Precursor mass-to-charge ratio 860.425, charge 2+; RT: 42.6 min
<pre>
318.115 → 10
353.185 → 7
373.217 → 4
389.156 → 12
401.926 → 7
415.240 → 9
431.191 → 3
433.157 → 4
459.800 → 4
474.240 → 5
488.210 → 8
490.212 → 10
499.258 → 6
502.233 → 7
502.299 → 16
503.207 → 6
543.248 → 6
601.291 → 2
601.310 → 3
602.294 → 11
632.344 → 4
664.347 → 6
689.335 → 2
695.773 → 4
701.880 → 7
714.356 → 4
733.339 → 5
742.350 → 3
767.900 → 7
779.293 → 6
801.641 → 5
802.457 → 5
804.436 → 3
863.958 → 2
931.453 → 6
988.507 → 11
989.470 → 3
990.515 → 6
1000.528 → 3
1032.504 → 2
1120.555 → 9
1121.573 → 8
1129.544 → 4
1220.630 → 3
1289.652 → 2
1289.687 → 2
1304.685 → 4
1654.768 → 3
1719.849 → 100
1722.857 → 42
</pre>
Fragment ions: y5 632.344; y7 +LG 802.457; y9 +GE 988.507; y12 +AVM 1289.652; y13 2+ +L 701.880; b3 +GEM 318.115; b4 +L 431.191; b5 +A 502.233; b6 +V 601.310; a5 474.240; precursor 1719.849
Suggested sequence: GEMLAVMGELGMKPEK
P(correct): 90%
Modified residues: none
Theoretical neutral mass: 1718.8405 Da
Explained intensity: 38%
Organism: Caulobacter vibrioides
Observed mass: 1718.835 Da

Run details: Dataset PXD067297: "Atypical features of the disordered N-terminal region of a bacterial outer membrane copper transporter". The sample was prepared from Caulobacter vibrioides NA1000. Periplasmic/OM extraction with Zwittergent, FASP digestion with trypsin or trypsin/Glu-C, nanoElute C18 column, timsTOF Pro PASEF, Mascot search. Recorded for this sample: strain: NA1000; medium: PYE. Proteins were subjected to digestion with trypsin. The mass spectrometer was timsTOF Pro.